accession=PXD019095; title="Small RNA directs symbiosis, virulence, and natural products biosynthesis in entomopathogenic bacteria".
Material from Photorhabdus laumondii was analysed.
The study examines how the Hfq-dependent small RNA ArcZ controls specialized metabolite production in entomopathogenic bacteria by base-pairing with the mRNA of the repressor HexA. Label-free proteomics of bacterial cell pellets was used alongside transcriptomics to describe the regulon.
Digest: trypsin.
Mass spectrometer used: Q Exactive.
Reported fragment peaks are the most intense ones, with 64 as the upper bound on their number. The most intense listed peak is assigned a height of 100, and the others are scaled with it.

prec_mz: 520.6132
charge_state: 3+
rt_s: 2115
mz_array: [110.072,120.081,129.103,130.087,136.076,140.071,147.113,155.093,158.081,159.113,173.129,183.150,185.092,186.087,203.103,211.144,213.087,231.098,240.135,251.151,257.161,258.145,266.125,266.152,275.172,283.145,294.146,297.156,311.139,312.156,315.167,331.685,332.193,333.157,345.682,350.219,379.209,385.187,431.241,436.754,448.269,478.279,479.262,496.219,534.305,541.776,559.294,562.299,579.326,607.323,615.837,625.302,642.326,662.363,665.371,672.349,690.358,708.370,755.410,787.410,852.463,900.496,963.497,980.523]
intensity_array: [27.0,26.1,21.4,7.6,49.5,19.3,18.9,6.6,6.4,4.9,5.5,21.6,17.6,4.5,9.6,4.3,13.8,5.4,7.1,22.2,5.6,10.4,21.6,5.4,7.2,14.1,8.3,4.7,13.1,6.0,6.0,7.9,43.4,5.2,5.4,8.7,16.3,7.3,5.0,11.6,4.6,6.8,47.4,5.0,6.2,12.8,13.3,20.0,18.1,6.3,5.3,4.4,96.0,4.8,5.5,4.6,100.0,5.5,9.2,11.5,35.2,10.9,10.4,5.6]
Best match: ETVLHQPIYFGQK (0.99)
Mods: none
Molecular formula: C73H110N18O20
Calculated mass: 1558.8144 Da
Bonds covered: 11 of 12
Neutral mass: 1558.818 Da
Order taken from the database: E1-T2
Identified fragments: 147.113 (y1), 275.172 (y2), 332.193 (y3), 479.262 (y4), 240.135 (y4^2), 642.326 (y5), 755.410 (y6), 852.463 (y7), 980.523 (y8), 559.294 (y9^2), 615.837 (y10^2), 665.371 (y11^2), 231.098 (b2), 708.370 (b6), 129.103 (y1-H2O), 130.087 (y1-NH3), 257.161 (y2-H2O), 258.145 (y2-NH3), 315.167 (y3-NH3), 625.302 (y5-NH3), 963.497 (y8-NH3), 607.323 (y10-NH3^2), 213.087 (b2-H2O), 312.156 (b3-H2O), 562.299 (b5-H2O), 690.358 (b6-H2O), 345.682 (b6-H2O^2), 787.410 (b7-H2O), 900.496 (b8-H2O), 203.103 (a2), 183.150 (internal PI-CO), 186.087 (internal GQ), 211.144 (internal PI), 251.151 (internal LH), 266.125 (internal HQ), 283.145 (internal YF-CO), 311.139 (internal YF), 333.157 (internal FGQ), 350.219 (internal VLH), 379.209 (internal LHQ), 478.279 (internal VLHQ), 496.219 (internal YFGQ), 110.072 (Imm-H), 120.081 (Imm-F), 136.076 (Imm-Y)